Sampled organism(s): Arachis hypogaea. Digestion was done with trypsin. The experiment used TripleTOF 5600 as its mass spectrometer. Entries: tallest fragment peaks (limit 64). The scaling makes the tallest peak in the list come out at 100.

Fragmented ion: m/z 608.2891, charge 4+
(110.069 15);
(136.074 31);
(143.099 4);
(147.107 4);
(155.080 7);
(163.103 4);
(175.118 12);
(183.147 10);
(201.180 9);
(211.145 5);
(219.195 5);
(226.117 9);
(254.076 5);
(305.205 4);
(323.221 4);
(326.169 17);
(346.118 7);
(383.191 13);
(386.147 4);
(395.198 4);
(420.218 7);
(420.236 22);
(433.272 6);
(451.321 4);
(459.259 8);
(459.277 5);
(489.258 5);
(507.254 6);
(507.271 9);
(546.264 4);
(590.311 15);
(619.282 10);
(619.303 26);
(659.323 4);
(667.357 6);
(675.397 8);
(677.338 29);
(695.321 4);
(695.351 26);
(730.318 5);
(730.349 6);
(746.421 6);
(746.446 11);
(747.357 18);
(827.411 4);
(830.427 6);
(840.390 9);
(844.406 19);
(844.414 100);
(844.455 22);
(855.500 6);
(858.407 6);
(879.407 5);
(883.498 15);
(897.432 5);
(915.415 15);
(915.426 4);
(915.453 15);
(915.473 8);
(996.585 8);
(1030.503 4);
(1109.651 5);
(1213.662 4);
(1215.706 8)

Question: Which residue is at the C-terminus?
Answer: Arginine (R)

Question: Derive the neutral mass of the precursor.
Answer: 2429.127 Da, the result of (m/z minus 1.00728) times 4.

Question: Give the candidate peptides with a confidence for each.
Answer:
* (itraq8)-DSTSYGPLDC(cam)SVPQC(cam)GQVR: 0.99

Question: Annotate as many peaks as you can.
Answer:
136.074: imm Y
175.118: y1
326.169: internal PLD
346.118: internal QC(cam)G
383.191: internal GPLD
386.147: internal PQC(cam)
420.236: b1
459.259: y4
489.258: b2-H2O
507.254: y9-NH3²⁺
507.271: b2
590.311: b3-H2O
619.303: y5
667.357: a4
677.338: b4-H2O
695.351: b4
730.318: y6-NH3
747.357: y6
840.390: b5-H2O
844.406: y7
858.407: b5
897.432: b6-H2O
915.426: b6
1030.503: y9

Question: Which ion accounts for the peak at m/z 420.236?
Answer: The signal at m/z 420.236 is annotated b1: the first residue (D), charge 1+.